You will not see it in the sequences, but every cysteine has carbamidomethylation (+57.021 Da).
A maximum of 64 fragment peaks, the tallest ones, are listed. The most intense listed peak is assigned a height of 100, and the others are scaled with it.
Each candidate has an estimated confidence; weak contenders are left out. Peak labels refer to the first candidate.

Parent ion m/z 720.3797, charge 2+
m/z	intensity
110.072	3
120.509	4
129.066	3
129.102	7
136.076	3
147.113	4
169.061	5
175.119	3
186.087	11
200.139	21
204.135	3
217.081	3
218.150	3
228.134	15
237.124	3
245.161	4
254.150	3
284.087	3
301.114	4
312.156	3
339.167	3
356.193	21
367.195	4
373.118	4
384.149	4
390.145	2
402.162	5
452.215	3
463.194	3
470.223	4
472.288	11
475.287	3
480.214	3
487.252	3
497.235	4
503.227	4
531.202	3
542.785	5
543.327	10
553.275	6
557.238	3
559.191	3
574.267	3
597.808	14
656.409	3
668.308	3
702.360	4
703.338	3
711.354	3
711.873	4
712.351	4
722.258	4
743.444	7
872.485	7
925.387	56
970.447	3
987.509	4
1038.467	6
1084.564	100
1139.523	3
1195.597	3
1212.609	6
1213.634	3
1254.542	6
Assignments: 175.119 y1, 200.139 a2, 217.081 int ES, 228.134 b2, 339.167 b3-NH3, 356.193 b3, 472.288 y4, 542.785 y10++, 543.327 y5, 597.808 y11-H2O++, 656.409 y6, 743.444 y7, 872.485 y8, 987.509 y9, 1084.564 y10, 1195.597 y11-NH3
Peptide call: NLQPDESIAPSLR
Match confidence: 0.99
Modified residues: none
Elemental formula: C61H102N18O22
Theoretical neutral mass: 1438.7416 Da
Intensity explained: 49%
Observed mass: 1438.745 Da

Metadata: Taxon: Scophthalmus maximus. Conditions of this sample: material: liver lipid droplets; time: 48 hours post-injection; treatment: PBS injection (control). Protease: trypsin. Fragment spectra were generated by HCD and measured on Q Exactive HF.